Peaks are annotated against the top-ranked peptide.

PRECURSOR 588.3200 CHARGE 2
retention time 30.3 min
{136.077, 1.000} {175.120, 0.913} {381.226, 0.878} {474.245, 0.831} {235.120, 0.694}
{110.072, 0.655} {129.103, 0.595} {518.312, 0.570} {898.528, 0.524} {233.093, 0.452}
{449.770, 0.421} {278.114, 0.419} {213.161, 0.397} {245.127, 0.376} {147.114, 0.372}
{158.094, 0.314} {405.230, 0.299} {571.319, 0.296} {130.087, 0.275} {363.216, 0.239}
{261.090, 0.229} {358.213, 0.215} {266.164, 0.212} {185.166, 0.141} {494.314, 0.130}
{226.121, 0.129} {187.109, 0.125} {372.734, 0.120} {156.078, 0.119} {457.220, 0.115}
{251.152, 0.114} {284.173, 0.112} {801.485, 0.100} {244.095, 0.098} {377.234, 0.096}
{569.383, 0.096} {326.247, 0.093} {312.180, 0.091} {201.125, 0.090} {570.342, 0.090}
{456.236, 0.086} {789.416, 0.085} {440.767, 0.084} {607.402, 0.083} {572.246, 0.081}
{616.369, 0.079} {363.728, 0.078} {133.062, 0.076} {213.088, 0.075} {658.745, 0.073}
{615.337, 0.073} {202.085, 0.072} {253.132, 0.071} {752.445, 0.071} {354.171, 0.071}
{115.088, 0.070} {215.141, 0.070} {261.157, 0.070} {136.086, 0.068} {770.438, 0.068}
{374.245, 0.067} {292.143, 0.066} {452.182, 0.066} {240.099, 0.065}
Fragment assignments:
y1 147.114
y2 284.173
y3 381.226
y4 494.314
y5 607.402
y6²⁺ 372.734
y7 801.485
y8 898.528
y8²⁺ 449.770
b2 278.114
y1-H2O 129.103
y1-NH3 130.087
y2-H2O 266.164
y3-H2O 363.216
b2-NH3 261.090
internal PGH 292.143
internal PGHL 405.230
internal PGHLL 518.312
immonium H 110.072
immonium Y 136.077
Proposed sequence: YNPGHLLPHK [almost certain, 99%]
PTMs: none; Monoisotopic mass: 1174.6247 Da; Precursor mass error: +0.6 ppm; Protein: Plasma alpha-L-fucosidase (FUCA2, Q9BTY2); Protein positions: 281-290; Organism: Homo sapiens; Residues whose order the peaks leave open: Y1-N2

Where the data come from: Material from Homo sapiens was analysed. Proteolysis was carried out with trypsin. Fragmentation by HCD.